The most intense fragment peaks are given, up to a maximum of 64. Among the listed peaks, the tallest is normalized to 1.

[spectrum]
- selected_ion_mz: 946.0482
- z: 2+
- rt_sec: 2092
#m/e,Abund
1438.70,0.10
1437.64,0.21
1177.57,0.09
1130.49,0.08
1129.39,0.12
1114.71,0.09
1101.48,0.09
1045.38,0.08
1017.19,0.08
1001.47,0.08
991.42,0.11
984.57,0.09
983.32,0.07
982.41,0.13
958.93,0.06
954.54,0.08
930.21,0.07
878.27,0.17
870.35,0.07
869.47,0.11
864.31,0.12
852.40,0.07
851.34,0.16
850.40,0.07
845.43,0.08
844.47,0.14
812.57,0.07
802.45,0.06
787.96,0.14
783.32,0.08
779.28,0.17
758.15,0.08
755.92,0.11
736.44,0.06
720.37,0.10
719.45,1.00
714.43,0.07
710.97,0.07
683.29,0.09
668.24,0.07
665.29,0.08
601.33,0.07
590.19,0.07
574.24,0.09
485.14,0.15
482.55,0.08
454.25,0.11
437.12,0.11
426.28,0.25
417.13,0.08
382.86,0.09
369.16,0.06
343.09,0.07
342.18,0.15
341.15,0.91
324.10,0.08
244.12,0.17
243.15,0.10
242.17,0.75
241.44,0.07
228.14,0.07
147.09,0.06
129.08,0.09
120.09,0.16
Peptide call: LQVLPPEIAQLDLLSNK
Assignment confidence: confident, 99%
Modified residues: none
Calculated monoisotopic mass: 1890.0826 Da
Precursor error: -0.4 ppm
Share of listed intensity explained: 49%
Bond coverage: 8 of 16
Source protein: Ras suppressor protein 1 (ics, Q9V428)
Protein positions: 202-218
Species: Drosophila melanogaster
Measured neutral mass: 1890.082 Da
Fragment ions:
129.08,y1-H2O
147.09,y1
242.17,b2
244.12,y2-NH3
324.10,b3-NH3
341.15,b3
426.28,a4
437.12,b4-NH3
454.25,b4
574.24,y5
719.45,y13^2+
802.45,y7
984.57,y9-NH3
1001.47,y9
1114.71,y10
1437.64,y13
1438.70,y13 M+1

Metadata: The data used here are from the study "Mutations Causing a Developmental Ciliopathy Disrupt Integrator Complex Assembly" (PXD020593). Organisms in this study: Drosophila melanogaster and Homo sapiens. The study identifies INTS13 germline variants in families with an oral-facial-digital ciliopathy and tests how they affect Integrator complex assembly. These runs are affinity pull-downs from nuclear extracts of S2 cells expressing tagged wild-type INTS13, the two patient-derived INTS13 variants, or INTS15, compared with control pull-downs, to identify co-purifying Integrator subunits. Experimental condition: strain: S2. The proteins underwent trypsin digestion. The peptides were measured on Orbitrap Fusion. MS2 resolution: low (0.5 m/z tolerance).